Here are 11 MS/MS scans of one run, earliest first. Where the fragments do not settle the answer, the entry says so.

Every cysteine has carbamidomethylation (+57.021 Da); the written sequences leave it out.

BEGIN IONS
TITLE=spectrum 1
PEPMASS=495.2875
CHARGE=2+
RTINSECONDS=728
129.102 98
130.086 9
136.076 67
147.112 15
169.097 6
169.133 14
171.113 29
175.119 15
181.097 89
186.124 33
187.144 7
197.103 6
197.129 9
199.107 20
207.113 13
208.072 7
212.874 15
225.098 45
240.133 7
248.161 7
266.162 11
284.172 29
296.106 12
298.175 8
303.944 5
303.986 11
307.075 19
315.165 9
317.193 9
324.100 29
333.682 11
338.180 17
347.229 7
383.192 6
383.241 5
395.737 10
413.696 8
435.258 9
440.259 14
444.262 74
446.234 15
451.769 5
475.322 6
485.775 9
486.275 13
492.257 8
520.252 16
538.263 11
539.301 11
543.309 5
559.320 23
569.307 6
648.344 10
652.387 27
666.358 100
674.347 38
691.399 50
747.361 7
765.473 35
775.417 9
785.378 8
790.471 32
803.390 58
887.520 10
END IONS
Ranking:
1. TPVSEKVTK with an M+1 precursor: 90%
Modified residues: none
Chemical formula: C43H77N11O15
Cleavages seen: 7 of 8
Order not shown by the fragments: S4-E5
Annotated peaks:
147.112	y1
248.161	y2
347.229	y3
475.322	y4
691.399	y6
790.471	y7
395.737	y7 2+
887.520	y8
444.262	y8 2+
199.107	b2
298.175	b3
129.102	y1-H2O
130.086	y1-NH3
435.258	y8-H2O 2+
181.097	b2-H2O
171.113	a2
485.775	precursor-H2O 2+
486.275	precursor-NH3 2+

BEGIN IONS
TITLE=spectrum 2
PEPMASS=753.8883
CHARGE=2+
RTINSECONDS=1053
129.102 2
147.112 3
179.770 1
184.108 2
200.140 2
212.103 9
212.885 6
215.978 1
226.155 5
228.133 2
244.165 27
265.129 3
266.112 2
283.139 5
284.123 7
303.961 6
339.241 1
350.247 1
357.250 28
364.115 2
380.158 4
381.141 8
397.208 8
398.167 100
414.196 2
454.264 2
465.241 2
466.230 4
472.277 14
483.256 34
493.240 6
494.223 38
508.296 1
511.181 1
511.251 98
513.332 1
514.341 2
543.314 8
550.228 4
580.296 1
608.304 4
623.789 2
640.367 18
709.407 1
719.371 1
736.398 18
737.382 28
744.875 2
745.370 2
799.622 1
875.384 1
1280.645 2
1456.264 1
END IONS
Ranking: no reliable match

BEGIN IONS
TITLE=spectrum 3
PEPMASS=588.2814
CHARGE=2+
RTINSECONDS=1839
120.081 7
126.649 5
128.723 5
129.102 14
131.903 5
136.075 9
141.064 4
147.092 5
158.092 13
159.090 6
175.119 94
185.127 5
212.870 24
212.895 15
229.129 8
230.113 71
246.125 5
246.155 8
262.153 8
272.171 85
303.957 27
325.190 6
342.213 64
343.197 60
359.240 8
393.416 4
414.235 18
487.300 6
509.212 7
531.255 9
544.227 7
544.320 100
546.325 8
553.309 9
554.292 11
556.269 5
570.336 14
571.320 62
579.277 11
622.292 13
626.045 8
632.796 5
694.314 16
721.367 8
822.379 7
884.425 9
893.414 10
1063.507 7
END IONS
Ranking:
1. QYYVLCSSR: 90%
Modified residues: only the fixed ones
Chemical formula: C51H78N14O16S
Cleavages seen: 6 of 8
Order not shown by the fragments: Q1-Y2, C6-S7
Annotated peaks:
175.119	y1
262.153	y2
509.212	y4
622.292	y5
721.367	y6
884.425	y7
158.092	y1-NH3
579.277	precursor-H2O 2+
136.075	imm(Y)

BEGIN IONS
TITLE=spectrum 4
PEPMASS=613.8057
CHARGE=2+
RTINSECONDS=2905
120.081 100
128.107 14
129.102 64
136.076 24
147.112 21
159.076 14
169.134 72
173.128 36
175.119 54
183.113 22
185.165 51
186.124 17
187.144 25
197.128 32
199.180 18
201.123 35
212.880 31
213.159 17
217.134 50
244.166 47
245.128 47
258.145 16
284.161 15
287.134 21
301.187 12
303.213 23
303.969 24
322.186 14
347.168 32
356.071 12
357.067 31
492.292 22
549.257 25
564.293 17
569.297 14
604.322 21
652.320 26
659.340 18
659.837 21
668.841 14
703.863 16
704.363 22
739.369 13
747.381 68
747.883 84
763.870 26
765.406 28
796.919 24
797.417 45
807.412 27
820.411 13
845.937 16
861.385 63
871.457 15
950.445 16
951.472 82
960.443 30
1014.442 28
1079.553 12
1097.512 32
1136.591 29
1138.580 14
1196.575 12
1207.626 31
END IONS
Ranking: unassigned

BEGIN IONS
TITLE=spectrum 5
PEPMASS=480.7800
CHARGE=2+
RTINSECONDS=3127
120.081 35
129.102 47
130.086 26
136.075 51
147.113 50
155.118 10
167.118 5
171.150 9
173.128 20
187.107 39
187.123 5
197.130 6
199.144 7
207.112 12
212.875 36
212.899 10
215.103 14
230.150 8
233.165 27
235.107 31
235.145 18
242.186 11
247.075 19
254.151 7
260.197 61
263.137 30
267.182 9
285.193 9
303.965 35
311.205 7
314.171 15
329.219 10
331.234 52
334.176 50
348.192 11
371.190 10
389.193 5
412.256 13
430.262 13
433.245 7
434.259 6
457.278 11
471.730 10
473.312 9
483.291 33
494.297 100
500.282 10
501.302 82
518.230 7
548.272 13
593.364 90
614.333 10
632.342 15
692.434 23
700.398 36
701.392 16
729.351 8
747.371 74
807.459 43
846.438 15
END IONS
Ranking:
1. KISDWALK: 65%
2. anything else: 35%
Annotated peaks:
147.113	y1
260.197	y2
331.234	y3
632.342	y5
242.186	b2
329.219	b3
129.102	y1-H2O
130.086	y1-NH3
500.282	y4-NH3
614.333	y5-H2O
311.205	b3-H2O
Probably mixed in: KTVTAMDVVYALK [z=3] - b2 230.150, y4 494.297, b5 501.302, y5 593.364, y6 692.434, b7 747.371, y7 807.459, b8 846.438

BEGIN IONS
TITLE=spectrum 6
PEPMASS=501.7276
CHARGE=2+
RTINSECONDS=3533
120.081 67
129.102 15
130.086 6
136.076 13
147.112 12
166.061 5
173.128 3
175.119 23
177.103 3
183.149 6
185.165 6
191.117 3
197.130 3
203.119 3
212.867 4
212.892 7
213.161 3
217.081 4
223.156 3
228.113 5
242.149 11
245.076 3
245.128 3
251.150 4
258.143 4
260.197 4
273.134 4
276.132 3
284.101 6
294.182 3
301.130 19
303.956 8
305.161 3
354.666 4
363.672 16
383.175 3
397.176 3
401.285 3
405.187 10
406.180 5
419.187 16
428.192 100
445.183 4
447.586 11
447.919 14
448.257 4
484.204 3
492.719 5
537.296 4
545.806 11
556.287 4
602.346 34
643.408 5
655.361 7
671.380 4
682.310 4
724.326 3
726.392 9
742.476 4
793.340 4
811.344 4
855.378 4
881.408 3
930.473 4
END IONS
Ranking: unknown

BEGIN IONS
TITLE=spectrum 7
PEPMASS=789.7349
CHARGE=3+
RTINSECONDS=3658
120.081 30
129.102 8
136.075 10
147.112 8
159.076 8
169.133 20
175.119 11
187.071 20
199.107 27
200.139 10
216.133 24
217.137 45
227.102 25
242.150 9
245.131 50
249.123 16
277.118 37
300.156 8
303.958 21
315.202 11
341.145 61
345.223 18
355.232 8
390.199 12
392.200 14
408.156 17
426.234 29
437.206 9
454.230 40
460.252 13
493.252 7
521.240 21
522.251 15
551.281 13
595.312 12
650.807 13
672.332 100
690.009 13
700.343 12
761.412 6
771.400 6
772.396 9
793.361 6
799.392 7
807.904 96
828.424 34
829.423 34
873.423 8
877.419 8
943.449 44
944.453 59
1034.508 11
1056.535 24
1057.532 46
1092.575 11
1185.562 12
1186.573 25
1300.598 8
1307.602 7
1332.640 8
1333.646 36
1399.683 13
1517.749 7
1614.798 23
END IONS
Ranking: no confident match

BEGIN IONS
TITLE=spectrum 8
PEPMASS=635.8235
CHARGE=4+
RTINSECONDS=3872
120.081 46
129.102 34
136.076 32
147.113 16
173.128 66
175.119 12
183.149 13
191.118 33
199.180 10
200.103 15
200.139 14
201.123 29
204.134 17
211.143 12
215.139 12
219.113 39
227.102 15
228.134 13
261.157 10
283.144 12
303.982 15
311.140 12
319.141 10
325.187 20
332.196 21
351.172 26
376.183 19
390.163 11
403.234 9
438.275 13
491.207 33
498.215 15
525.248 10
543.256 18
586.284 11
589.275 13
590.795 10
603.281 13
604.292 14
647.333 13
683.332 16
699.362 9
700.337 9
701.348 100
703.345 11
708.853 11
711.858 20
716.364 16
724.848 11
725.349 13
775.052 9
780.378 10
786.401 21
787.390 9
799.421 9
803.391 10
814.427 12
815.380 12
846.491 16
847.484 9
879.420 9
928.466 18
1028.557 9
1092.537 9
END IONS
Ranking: unknown

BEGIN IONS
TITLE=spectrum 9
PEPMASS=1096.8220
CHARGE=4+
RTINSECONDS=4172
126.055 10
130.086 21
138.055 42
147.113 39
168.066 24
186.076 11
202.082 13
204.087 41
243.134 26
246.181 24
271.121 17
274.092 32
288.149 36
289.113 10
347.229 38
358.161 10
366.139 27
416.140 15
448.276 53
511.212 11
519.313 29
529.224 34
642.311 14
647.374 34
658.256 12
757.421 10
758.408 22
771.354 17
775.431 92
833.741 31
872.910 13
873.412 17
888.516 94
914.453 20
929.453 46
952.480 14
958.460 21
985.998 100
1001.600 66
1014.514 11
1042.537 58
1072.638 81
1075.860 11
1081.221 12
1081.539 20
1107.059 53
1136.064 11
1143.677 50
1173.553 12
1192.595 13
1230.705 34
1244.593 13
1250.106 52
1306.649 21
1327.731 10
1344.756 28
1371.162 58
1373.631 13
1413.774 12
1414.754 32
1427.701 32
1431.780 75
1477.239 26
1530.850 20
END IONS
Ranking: unidentified

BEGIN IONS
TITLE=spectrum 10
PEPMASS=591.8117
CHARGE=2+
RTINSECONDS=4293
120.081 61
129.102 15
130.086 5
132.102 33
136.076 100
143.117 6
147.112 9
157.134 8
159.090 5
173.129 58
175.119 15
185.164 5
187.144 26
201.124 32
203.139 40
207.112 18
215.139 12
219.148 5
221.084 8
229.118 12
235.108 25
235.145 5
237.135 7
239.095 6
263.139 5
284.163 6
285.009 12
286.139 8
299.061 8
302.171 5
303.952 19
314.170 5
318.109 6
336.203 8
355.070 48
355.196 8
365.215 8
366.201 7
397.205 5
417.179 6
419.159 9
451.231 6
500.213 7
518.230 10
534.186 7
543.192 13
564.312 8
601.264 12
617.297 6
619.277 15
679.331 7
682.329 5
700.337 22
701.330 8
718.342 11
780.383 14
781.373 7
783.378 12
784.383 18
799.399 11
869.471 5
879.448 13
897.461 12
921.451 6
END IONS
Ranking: no peptide assigned

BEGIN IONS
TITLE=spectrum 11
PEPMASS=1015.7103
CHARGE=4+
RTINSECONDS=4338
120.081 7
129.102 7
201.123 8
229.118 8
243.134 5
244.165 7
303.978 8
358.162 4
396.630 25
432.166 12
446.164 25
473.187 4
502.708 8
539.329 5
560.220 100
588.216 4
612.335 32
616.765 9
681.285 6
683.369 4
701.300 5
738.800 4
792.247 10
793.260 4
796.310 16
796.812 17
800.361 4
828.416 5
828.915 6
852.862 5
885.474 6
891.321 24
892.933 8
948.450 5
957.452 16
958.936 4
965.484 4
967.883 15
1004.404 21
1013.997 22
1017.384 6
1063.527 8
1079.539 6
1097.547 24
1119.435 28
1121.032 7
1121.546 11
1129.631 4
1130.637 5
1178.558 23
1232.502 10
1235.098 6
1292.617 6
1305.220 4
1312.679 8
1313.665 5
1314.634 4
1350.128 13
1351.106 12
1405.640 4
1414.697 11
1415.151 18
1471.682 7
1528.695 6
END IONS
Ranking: unidentified

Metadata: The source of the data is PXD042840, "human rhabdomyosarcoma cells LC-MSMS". Sample from Homo sapiens. Experimental condition: strain: RD cell line; EV-A71 strain H; material: cells; medium: DMEM with 2% FBS; treatment: EV-A71 infection + Pien Tze Huang; dose: 20 µg/mL Pien Tze Huang; MOI 0.01; time: 24 h. Cleaved with trypsin. MS instrument: Q Exactive HF | fragmentation: HCD.